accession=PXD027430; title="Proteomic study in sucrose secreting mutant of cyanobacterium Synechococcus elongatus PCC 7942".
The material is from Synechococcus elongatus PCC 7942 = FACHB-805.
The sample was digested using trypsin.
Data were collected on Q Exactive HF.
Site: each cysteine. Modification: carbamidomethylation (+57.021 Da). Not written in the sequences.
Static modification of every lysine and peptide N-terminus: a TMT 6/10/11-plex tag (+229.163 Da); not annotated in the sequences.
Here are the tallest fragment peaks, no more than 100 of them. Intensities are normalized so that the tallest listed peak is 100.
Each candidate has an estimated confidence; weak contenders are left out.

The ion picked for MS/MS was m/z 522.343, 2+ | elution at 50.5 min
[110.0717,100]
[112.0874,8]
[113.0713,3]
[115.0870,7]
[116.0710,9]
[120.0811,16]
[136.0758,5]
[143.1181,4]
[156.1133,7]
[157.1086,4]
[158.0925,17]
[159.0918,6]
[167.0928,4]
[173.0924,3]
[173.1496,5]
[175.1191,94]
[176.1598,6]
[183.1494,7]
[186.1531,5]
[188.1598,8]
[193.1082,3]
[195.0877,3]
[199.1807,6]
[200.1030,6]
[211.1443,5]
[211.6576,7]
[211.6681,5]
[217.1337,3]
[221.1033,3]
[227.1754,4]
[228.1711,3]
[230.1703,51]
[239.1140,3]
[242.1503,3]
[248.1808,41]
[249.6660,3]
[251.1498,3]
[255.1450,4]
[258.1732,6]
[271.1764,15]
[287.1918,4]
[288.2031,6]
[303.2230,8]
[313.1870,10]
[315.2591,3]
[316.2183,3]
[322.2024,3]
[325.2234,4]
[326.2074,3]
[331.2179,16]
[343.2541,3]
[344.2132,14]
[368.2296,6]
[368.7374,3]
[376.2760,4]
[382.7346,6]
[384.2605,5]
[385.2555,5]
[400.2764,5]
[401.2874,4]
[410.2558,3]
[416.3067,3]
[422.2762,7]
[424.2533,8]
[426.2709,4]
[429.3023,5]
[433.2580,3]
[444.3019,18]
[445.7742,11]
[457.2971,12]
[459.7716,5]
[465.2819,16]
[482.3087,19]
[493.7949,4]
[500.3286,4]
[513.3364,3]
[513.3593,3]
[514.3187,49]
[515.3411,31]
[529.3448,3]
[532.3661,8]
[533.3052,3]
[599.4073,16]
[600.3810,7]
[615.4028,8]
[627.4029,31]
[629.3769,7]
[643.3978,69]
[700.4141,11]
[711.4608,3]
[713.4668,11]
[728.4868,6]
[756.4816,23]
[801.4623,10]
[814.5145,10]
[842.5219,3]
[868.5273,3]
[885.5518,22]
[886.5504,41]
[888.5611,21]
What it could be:
#1 TLAQLLR: uncertain
#2 TLAQLIR: uncertain
These differ only by I and L, which have the same mass.
Fragment matches (best match): {"112.0874": "imm R-NH3", "157.1086": "y1-H2O", "158.0925": "y1-NH3", "175.1191": "y1", "230.1703": "tag ion", "271.1764": "y2-NH3", "288.2031": "y2", "303.2230": "a1", "313.1870": "internal-LAQ", "331.2179": "b1", "384.2605": "y3-NH3", "401.2874": "y3", "416.3067": "a2", "426.2709": "internal-LAQL", "444.3019": "b2", "513.3364": "precursor-H2O(2+)", "515.3411": "b3", "529.3448": "y4", "600.3810": "y5", "615.4028": "a4", "643.3978": "b4", "713.4668": "y6", "728.4868": "a5", "756.4816": "b5"}
Likely also present: NLGLHTAFPPIR (3+), giving y3 385.2555, b2 457.2971, y4 482.3087, b3 514.3187, b4 627.4029, y5 629.3769, y6 700.4141, y7 801.4623